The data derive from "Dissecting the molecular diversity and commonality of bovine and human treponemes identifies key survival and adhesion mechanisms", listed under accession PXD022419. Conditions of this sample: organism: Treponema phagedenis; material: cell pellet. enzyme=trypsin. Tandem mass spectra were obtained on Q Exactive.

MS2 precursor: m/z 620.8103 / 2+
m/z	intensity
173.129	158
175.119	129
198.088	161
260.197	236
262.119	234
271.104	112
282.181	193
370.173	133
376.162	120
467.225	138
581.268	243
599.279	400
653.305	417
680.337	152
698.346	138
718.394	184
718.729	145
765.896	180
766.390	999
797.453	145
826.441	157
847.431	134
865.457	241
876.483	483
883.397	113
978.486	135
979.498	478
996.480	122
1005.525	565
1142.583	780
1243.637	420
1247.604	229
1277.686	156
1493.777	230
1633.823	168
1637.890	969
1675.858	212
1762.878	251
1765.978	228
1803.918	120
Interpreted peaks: 175.119 -> y1, 262.119 -> b2, 376.162 -> b3, 467.225 -> y3, 653.305 -> y4, 766.390 -> y5, 865.457 -> y6, 979.498 -> y7
Candidates, best first:
1. FNNVLWYER (prob. 0.99)
Modified residues: none
Elemental formula: C59H81N15O15
Precursor error: +1.9 ppm
Intensity explained: 26%
Bond coverage: 6 of 8
Neutral mass: 1239.606 Da
Probable co-eluting peptide: QSISGGSVKPALLTHESEWTLLK, 4+, precursor 621.09. Ions: 260.197 -> y2, 876.483 -> y7, 1005.525 -> y8, 1142.583 -> y9, 1243.637 -> y10, 1637.890 -> y14, 1765.978 -> y15